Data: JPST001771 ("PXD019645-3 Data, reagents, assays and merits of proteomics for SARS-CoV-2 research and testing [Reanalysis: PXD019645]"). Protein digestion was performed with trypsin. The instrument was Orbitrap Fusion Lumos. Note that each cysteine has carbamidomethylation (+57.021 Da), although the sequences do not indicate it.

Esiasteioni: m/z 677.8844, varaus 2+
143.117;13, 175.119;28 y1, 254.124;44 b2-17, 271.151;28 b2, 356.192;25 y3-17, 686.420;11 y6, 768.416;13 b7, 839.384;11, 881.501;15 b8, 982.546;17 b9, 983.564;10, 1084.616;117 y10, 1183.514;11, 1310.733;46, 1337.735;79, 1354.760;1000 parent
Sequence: NRPGMLVLTPTR
Reliability: 0.99
Mods: none
Calculated monoisotopic mass: 1353.7551 Da
Cleavages seen: 6 of 11
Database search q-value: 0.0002